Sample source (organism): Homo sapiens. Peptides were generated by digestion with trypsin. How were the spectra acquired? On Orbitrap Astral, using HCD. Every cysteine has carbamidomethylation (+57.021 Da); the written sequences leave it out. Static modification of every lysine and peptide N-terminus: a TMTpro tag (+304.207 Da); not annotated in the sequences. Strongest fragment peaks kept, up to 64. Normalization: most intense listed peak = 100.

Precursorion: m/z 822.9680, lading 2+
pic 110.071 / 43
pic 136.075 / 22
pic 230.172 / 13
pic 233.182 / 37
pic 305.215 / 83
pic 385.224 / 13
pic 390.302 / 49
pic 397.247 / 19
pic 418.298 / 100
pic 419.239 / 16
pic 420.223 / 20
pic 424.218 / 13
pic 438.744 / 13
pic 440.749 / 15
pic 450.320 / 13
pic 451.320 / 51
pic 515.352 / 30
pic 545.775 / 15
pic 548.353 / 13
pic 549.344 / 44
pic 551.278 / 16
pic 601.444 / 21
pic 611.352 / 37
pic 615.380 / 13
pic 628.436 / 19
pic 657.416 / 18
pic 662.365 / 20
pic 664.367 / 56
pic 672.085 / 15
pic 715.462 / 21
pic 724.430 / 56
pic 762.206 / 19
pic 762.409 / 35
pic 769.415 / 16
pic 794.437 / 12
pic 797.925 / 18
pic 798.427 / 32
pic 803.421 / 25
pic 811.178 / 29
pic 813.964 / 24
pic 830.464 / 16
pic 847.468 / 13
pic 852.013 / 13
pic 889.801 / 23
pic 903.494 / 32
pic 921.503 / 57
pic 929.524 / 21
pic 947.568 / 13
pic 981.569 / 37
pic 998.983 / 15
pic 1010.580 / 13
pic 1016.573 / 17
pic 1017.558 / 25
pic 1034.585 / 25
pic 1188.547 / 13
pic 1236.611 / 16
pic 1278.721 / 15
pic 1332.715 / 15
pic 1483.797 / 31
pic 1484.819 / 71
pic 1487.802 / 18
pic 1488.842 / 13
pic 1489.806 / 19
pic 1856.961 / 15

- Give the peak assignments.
  305.22: tag ion, 390.30: a1, 418.30: b1, 451.32: y1, 549.34: b2, 611.35: y2, 664.37: b3, 724.43: y3, 813.96: p-H2O++, 903.49: b6-H2O, 921.50: b6, 981.57: y6, 1016.57: b7-H2O, 1034.59: b7

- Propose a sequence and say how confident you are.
  LMDGTVLCK (0.99)

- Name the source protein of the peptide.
  Transgelin-3 (TAGLN3, Q9UI15), residues 56 to 64.

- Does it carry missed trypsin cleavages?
  None were missed.

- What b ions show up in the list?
  b1, b2, b3, b6 and b7.